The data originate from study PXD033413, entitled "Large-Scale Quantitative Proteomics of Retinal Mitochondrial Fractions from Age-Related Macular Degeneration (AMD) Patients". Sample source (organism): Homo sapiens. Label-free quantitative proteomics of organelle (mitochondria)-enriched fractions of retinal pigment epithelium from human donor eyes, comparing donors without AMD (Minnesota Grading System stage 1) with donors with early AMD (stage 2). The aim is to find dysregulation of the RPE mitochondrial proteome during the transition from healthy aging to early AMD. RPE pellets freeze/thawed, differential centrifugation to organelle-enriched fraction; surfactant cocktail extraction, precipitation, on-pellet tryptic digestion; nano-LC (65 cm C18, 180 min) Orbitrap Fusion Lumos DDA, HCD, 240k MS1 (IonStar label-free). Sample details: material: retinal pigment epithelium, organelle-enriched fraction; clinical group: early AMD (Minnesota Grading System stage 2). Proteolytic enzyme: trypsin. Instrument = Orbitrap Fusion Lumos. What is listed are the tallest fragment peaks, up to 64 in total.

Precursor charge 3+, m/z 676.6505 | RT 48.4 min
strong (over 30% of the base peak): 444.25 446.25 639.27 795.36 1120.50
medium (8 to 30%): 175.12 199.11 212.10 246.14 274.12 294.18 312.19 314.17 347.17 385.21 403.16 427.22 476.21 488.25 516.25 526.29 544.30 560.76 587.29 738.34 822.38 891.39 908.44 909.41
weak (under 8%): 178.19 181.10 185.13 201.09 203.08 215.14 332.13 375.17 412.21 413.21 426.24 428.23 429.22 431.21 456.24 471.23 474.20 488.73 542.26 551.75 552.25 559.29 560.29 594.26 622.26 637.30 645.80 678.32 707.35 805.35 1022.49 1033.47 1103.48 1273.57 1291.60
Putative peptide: SGPSQHLDSPNIGVYEGDR (confident, 99%)
Modified residues: none
Chemical formula: C85H130N26O32
Monoisotopic mass: 2026.9344 Da
Precursor mass error: -2.4 ppm
Share of listed intensity explained: 47%
Bond coverage: 12 of 18
Protein match: Retinal guanylyl cyclase 1 (GUCY2D, Q02846)
Position in protein: 541-559
Species: Homo sapiens
Precursor neutral mass: 2026.930 Da
Stretches of unproven order: S1-H6, G17-D18
Identified fragments: y1 = 175.12; int PN = 212.10; y3 = 347.17; int LDSP = 413.21; y4 = 476.21; b11-H2O^2+ = 551.75; b11-NH3^2+ = 552.25; b11^2+ = 560.76; b6 = 594.26; b13-NH3^2+ = 637.30; y5 = 639.27; b13^2+ = 645.80; int PSQHLD = 678.32; b7 = 707.35; y6 = 738.34; y7 = 795.36; b8-NH3 = 805.35; b8 = 822.38; b9-H2O = 891.39; y8 = 908.44; b9 = 909.41; y9 = 1022.49; b11-NH3 = 1103.48; b11 = 1120.50; b13-NH3 = 1273.57